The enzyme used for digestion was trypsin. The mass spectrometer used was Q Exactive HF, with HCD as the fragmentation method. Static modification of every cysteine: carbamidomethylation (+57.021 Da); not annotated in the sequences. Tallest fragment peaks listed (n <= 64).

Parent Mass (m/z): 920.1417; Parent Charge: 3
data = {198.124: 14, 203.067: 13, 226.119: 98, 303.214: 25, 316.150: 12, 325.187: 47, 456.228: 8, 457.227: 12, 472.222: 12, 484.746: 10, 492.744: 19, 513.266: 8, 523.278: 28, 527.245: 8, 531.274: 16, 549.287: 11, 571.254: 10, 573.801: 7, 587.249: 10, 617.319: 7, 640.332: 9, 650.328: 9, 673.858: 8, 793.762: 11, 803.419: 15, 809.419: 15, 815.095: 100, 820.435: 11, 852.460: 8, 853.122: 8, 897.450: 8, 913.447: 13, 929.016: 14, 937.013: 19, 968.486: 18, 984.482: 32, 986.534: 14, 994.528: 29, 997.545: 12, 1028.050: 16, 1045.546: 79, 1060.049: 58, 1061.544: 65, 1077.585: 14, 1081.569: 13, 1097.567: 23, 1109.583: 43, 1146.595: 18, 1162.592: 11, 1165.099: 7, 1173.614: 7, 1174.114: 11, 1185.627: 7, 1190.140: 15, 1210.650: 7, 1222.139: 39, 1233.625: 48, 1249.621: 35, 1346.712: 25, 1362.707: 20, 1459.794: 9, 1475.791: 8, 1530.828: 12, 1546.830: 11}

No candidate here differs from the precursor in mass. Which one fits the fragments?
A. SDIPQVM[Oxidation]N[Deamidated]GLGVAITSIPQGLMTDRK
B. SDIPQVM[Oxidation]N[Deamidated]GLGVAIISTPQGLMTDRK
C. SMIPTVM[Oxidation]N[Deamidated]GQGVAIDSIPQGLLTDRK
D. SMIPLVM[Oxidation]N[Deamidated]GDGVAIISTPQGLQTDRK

The answer is SDIPQVM[Oxidation]N[Deamidated]GLGVAIISTPQGLMTDRK, option B. Ion types: b and y; matched: 18 for A, 22 for B, 1 for C and 1 for D.

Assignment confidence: 98%
Fragment matches: b2 203.067 | y2 303.214 | b3 316.150 | internal PQV 325.187 | internal PQVM[Oxidation] 472.222 | y9²⁺ 523.278 | y10²⁺ 573.801 | internal PQVM[Oxidation]N[Deamidated] 587.249 | y11²⁺ 617.319 | b6 640.332 | y5 650.328 | y12²⁺ 673.858 | y23³⁺ 815.095 | y7 820.435 | y18²⁺ 929.016 | y19²⁺ 986.534 | y20-CH4SO²⁺ 1028.050 | y9 1045.546 | y20²⁺ 1060.049 | y21-CH4SO²⁺ 1077.585 | y21²⁺ 1109.583 | y10 1146.595 | y22-NH3²⁺ 1165.099 | y22²⁺ 1173.614 | y22²⁺ isotope 1174.114 | y23-CH4SO²⁺ 1190.140 | y23²⁺ 1222.139 | y11 1233.625 | y12 1346.712 | y13 1459.794 | y14 1530.828